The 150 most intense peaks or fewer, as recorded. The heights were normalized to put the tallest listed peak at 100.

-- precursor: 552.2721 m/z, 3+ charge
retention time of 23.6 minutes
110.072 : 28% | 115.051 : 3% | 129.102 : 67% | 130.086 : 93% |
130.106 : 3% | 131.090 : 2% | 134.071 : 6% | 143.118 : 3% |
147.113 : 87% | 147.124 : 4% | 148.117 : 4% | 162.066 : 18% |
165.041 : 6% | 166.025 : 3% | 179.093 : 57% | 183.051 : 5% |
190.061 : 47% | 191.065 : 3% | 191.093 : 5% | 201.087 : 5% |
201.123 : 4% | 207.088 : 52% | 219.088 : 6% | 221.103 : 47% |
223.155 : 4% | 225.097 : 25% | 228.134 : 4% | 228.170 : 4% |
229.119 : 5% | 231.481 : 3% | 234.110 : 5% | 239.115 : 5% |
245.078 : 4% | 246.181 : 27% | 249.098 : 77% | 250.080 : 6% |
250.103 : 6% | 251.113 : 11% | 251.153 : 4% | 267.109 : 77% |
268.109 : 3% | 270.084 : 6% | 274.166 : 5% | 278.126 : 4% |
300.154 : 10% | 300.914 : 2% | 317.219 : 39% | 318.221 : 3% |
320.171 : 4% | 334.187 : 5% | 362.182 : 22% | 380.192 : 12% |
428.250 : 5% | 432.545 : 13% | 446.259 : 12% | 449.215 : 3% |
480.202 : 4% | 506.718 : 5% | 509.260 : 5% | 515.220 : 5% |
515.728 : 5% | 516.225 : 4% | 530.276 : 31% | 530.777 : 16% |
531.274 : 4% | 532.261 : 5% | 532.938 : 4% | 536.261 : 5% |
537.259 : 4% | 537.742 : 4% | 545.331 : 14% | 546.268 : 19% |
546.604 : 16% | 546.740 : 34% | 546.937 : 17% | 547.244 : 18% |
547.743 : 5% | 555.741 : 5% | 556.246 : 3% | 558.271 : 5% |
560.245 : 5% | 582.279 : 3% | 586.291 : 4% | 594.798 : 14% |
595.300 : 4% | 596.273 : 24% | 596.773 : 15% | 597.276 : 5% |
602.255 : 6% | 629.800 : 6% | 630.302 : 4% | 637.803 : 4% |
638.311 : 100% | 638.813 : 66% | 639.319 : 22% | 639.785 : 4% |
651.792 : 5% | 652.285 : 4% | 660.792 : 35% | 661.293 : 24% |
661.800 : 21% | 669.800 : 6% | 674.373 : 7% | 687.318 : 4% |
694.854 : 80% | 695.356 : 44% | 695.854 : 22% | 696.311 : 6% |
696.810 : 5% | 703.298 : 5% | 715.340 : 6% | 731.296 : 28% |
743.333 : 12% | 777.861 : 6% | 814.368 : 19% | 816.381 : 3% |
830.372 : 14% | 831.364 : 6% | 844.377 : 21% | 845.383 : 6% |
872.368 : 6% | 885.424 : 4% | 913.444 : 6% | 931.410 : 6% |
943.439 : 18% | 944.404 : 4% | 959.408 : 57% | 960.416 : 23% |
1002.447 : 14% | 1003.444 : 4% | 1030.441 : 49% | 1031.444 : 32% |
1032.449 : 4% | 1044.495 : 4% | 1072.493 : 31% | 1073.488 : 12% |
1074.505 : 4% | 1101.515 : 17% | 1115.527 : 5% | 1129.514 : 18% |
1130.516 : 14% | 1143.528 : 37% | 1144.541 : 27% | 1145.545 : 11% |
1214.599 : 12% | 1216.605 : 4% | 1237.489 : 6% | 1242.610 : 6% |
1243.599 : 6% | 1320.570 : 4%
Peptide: [+42.0106]-SHISENRDEVEAVK [very strong]
Formula: C68H111N21O27
Theoretical neutral mass: 1653.7958 Da
Error: -0.8 ppm
Explained intensity: 56%
Bonds covered: 11 of 13
Organism: Homo sapiens
Neutral mass: 1653.794 Da
Order taken from the database: N6-D8
Peak labels:
* 110.072 = imm(H)
* 129.102 = y(1)-H2O
* 130.086 = y(1)-NH3
* 130.106 = y(1)-H2O iso1
* 131.090 = y(1)-NH3 iso1
* 147.113 = y(1)
* 148.117 = y(1) iso1
* 201.087 = internal EA
* 201.123 = internal IS
* 223.155 = internal HI-CO
* 228.170 = y(2)-H2O
* 229.119 = internal EV
* 239.115 = a(2)
* 245.078 = internal DE
* 246.181 = y(2)
* 249.098 = b(2)-H2O
* 250.103 = b(2)-H2O iso1
* 251.153 = internal HI
* 267.109 = b(2)
* 268.109 = b(2) iso1
* 300.154 = internal VEA
* 317.219 = y(3)
* 318.221 = y(3) iso1
* 362.182 = b(3)-H2O
* 380.192 = b(3)
* 428.250 = y(4)-H2O
* 446.259 = y(4)
* 449.215 = b(4)-H2O
* 509.260 = y(13) 3+
* 515.220 = internal ENRD
* 530.276 = y(9) 2+
* 530.777 = y(9) 2+ iso1
* 531.274 = y(9) 2+ iso2
* 545.331 = y(5)
* 546.268 = parent-H2O 3+
* 546.604 = parent-H2O 3+ iso1
* 546.740 = b(9)-H2O 2+
* 546.937 = parent-H2O 3+ iso2
* 547.244 = b(9)-H2O 2+ iso1
* 547.743 = b(9)-H2O 2+ iso2
* 555.741 = b(9) 2+
* 556.246 = b(9) 2+ iso1
* 594.798 = y(10) 2+
* 595.300 = y(10) 2+ iso1
* 596.273 = b(5)
* 597.276 = b(5) iso1
* 629.800 = y(11)-NH3 2+
* 630.302 = y(11)-NH3 2+ iso1
* 638.311 = y(11) 2+
* 638.813 = y(11) 2+ iso1
* 639.319 = y(11) 2+ iso2
* 660.792 = b(11)-H2O 2+
* 661.293 = b(11)-H2O 2+ iso1
* 661.800 = b(11)-H2O 2+ iso2
* 669.800 = b(11) 2+
* 674.373 = y(6)
* 694.854 = y(12) 2+
* 695.356 = y(12) 2+ iso1
* 695.854 = y(12) 2+ iso2
* 696.311 = b(12)-H2O 2+
* 696.810 = b(12)-H2O 2+ iso1
* 1320.570 = b(11)-H2O

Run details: Material from Homo sapiens was analysed. The method of fragmentation was HCD.